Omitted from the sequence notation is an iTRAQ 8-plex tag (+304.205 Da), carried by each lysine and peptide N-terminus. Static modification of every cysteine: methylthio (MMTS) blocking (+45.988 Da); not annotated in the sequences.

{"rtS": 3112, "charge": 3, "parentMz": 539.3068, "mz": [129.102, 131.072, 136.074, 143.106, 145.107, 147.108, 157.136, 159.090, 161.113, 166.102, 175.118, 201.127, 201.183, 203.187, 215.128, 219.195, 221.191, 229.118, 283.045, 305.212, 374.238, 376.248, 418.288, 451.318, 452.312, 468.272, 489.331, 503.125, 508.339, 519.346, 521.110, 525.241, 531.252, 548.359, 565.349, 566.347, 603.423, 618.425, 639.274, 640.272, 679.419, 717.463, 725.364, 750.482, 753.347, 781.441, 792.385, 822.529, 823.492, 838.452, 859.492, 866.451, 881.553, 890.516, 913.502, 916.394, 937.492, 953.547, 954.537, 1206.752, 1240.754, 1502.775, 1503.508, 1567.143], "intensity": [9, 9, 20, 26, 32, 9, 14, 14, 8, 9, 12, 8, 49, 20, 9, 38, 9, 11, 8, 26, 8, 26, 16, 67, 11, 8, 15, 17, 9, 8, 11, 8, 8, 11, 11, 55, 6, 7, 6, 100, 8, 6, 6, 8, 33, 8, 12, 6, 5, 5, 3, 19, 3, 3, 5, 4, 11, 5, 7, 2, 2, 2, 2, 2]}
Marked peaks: y_1 +K (451.318), y_2 +D (566.347), y_3 +I (679.419), b_1 +A (376.248), b_2 +C (525.241), b_3 +D (640.272), b_4 +I (753.347), b_5 +L (866.451), b_6 +A (937.492), a_4 (725.364), tag ion (305.212)
Ranked matches:
- ACDILAIDK (99%)
Modifications: only the fixed ones
Elemental formula: C56[13C]14H122N16[15N]2O20S2
Mass error: +3.2 ppm
Matched intensity: 40%
Neutral mass: 1614.899 Da

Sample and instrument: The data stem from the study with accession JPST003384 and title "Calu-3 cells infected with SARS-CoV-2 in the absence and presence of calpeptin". Organism(s): Homo sapiens. Recorded for this sample: strain: Calu-3; material: cells. The proteins were cleaved with trypsin. These spectra were measured on TripleTOF 5600.